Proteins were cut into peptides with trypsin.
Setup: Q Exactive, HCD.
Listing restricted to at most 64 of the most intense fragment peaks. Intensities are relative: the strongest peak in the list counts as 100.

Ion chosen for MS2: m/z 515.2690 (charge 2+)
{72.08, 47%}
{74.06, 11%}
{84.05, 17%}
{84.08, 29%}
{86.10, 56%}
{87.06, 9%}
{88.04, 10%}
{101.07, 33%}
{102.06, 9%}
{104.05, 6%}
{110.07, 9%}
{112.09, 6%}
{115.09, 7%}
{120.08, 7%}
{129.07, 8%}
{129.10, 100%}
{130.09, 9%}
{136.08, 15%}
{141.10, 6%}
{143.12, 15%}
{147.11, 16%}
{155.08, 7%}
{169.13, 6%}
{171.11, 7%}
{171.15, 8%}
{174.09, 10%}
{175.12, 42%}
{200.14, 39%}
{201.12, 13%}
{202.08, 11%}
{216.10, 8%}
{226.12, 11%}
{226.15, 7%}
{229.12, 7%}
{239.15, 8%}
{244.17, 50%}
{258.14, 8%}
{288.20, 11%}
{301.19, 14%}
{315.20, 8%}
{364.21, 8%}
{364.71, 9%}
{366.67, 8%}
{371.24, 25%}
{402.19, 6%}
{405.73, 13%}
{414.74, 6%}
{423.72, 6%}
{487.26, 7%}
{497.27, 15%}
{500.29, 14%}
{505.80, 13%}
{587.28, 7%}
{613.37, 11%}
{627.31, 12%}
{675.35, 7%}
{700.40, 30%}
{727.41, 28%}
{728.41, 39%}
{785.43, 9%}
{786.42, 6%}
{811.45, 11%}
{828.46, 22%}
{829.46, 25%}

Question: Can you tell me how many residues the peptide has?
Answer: Residues: 9.

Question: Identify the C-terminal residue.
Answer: Arginine [R].

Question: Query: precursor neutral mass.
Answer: The neutral mass is 1028.523 Da, from (m/z − 1.00728) × 2.

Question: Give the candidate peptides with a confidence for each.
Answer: NSQSLEPVR (prob. 0.99)

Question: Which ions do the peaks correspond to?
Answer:
* 86.10 = imm. L/I
* 72.08 = imm. V
* 175.12 = y(1)
* 101.07 = imm. Q
* 700.40 = y(6)
* 371.24 = y(3)
* 828.46 = y(7)
* 84.05 = imm. E-H2O
* 500.29 = y(4)
* 405.73 = y(7)-H2O++
* 613.37 = y(5)
* 202.08 = b(2)
* 174.09 = a(2)
* 87.06 = a(1)
* 102.06 = imm. E
* 112.09 = imm. R-NH3
* 414.74 = y(7)++